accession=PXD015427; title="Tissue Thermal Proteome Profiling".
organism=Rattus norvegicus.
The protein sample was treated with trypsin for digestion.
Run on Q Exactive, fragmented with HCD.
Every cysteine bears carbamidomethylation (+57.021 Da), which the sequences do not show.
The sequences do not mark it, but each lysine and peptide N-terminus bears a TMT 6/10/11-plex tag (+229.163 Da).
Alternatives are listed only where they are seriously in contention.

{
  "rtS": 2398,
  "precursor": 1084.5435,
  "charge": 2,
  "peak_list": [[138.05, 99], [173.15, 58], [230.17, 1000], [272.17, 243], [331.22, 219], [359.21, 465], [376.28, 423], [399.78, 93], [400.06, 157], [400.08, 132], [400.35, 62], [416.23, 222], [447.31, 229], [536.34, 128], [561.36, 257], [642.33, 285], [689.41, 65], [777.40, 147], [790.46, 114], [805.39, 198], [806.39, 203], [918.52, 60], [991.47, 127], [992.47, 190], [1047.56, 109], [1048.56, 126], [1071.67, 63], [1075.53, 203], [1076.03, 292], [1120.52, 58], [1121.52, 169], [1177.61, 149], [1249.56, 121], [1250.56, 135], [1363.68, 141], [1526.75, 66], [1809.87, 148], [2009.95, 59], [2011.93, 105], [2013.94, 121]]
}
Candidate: EGPEYWEEQTQNAK selected as M+1, very likely
Elemental formula: C90[13C]8H145N21[15N]2O32
Intensity explained: 75%
Order taken from the database: P3-E4
Ion assignments:
intact tag 230.17
a1 331.22
b1 359.21
y1 376.28
b2 416.23
y2 447.31
y3 561.36
b4 642.33
y4 689.41
a5 777.40
y5 790.46
b5 805.39
b5 13C 806.39
y6 918.52
b6 991.47
b6 13C 992.47
y7 1047.56
y7 13C 1048.56
parent-NH3^2 1075.53
parent-NH3^2 13C 1076.03
b7 1120.52
b7 13C 1121.52
b8 1249.56
b8 13C 1250.56